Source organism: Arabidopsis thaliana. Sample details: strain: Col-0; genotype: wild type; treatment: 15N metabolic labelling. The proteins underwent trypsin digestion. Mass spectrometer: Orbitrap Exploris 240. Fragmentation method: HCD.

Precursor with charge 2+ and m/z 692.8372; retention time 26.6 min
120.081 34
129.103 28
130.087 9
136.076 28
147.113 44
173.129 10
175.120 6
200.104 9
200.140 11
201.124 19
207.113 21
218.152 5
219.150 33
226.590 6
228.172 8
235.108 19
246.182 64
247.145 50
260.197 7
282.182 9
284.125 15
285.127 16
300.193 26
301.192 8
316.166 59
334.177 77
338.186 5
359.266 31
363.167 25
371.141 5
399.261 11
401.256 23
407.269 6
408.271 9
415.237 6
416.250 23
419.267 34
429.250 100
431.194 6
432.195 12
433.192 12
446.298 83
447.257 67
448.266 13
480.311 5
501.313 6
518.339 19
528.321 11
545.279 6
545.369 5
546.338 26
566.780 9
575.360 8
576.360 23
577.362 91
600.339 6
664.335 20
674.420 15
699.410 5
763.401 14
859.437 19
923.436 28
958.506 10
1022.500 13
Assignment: YAQVC[Carbamidomethyl]VTM[Oxidation]PTAK [confident]
Calculated monoisotopic mass: 1383.6527 Da; Explained intensity: 26%; Backbone bonds with an ion: 8 of 11; Observed mass: 1383.660 Da; Residues the ladder does not order: Y1-A2, T7-M8, P9-T10
What each peak is: 147.11 [y1+], 136.08 [imm. Y], 923.44 [y8+], 129.10 [y1-H2O+], 363.17 [b3+], 416.25 [y4+], 207.11 [a2+], 664.34 [y6+], 859.44 [y8-CH4SO+], 235.11 [b2+], 201.12 [y2-NH3+], 763.40 [y7+], 1022.50 [y9+], 200.14 [y2-H2O+], 958.51 [y9-CH4SO+], 566.78 [y10-H2O++], 130.09 [y1-NH3+], 301.19 [y3-H2O+], 545.28 [y5-H2O+], 600.34 [y6-CH4SO+], 699.41 [y7-CH4SO+], 218.15 [y2+]